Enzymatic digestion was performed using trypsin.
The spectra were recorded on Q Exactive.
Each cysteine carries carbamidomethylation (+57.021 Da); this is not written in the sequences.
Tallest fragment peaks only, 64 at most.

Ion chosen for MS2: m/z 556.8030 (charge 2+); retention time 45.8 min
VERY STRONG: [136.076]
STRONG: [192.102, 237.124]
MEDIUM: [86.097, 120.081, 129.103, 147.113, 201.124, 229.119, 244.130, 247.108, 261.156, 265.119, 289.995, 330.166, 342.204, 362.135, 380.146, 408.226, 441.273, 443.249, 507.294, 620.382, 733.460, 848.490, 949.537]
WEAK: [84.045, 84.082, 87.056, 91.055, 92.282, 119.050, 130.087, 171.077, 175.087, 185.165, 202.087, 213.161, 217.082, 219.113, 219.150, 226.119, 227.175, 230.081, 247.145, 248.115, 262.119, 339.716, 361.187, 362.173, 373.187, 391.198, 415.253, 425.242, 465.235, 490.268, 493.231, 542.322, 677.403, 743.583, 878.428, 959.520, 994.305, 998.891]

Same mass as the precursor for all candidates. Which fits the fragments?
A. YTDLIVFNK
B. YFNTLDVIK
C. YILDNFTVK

Candidate A. Matching the b and y ions to the spectrum gives 11 for A, 2 for B and 2 for C.

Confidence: 99%
Matched peaks: 84.082 [imm(K-NH3)] | 86.097 [imm(L/I)] | 87.056 [imm(N)] | 120.081 [imm(F)] | 129.103 [y1-H2O] | 130.087 [y1-NH3] | 136.076 [imm(Y)] | 147.113 [y1] | 185.165 [int. IV-CO] | 201.124 [int. DL-CO] | 213.161 [int. IV] | 217.082 [int. TD] | 219.150 [int. VF-CO] | 227.175 [int. LI] | 229.119 [int. DL] | 237.124 [a2] | 244.130 [y2-NH3] | 247.108 [b2-H2O] | 247.145 [int. VF] | 261.156 [y2] | 262.119 [int. FN] | 265.119 [b2] | 330.166 [int. TDL] | 342.204 [int. DLI] | 361.187 [int. VFN] | 362.135 [b3-H2O] | 380.146 [b3] | 391.198 [y3-NH3] | 408.226 [y3] | 441.273 [int. DLIV] | 443.249 [int. TDLI] | 465.235 [a4] | 490.268 [y4-NH3] | 493.231 [b4] | 507.294 [y4] | 620.382 [y5] | 733.460 [y6] | 848.490 [y7] | 949.537 [y8]